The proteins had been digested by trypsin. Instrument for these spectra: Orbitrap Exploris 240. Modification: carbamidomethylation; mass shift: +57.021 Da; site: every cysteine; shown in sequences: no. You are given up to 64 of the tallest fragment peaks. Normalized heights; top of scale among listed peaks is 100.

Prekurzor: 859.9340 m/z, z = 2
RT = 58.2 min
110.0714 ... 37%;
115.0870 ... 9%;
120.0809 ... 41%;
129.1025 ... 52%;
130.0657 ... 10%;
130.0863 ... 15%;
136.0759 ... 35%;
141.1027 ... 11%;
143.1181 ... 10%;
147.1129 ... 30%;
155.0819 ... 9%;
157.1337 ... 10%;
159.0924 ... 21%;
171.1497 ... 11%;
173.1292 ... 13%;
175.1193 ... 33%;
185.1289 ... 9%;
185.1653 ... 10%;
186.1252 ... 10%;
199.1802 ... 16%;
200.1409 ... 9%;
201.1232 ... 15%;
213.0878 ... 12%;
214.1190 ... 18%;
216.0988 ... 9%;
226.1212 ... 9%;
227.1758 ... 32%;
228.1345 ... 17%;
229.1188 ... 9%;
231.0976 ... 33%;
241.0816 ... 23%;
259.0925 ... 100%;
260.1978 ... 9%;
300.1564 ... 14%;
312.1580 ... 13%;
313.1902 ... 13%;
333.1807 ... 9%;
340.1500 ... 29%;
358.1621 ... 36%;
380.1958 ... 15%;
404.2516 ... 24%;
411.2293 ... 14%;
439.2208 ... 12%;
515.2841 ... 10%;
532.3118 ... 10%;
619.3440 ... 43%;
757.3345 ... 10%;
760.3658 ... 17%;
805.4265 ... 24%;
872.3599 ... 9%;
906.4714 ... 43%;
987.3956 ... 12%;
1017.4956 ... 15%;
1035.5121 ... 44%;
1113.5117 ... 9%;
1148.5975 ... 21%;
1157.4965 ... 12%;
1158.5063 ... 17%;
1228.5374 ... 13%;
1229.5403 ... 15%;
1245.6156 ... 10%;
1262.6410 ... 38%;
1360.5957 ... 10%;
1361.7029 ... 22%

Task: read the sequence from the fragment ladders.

Converting the precursor at m/z 859.9340 (2+) to neutral mass gives 1717.853 Da.

y series, reading in from the C-terminus, initial value water plus a proton (19.018):
y1 147.1129: +128.0951 = K
y2 260.1978: +113.0849 = L/I
y4 404.2516: +144.0538 = a gap that could be G + S
y5 532.3118: +128.0602 = Q
y6 619.3440: +87.0322 = S
y7 805.4265: +186.0825 = W
y8 906.4714: +101.0449 = T
y9 1035.5121: +129.0407 = E
y10 1148.5975: +113.0854 = L/I
y11 1262.6410: +114.0435 = N
y12 1361.7029: +99.0619 = V
Mass difference, last y ion to MH+: 357.16 = a gap, not read here

Reading the b ions from the N-terminus, with a proton (1.007) as the start:
b2 259.0925: +258.0852 = possibly E + E
b3 358.1621: +99.0696 = V

Putting the steps together: <gap 258.0852>VVNLETWSQ<gap 144.0538>LK. This is not a full sequence. Read L as L or I.

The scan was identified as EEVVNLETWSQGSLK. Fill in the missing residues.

The gap of 258.0852 is EE, calculated 258.085.
The gap of 144.0538 is GS, calculated 144.053.
The whole peptide comes to 1717.852 Da, against 1717.853 measured.

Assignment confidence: 0.99
Ion assignments: 147.1129: y1, 260.1978: y2, 404.2516: y4, 532.3118: y5, 619.3440: y6, 805.4265: y7, 906.4714: y8, 1035.5121: y9, 1148.5975: y10, 1262.6410: y11, 1361.7029: y12, 259.0925: b2, 358.1621: b3, 129.1025: y1-18, 130.0863: y1-17, 515.2841: y5-17, 1017.4956: y9-18, 1245.6156: y11-17, 241.0816: b2-18, 340.1500: b3-18, 439.2208: b4-18, 231.0976: a2, 173.1292: int SL-28, 186.1252: int VN-28, 200.1409: int NL-28, 201.1232: int SL, 214.1190: int VN, 216.0988: int SQ, 228.1345: int NL, 229.1188: int EV, 313.1902: int VVN, 159.0924: imm W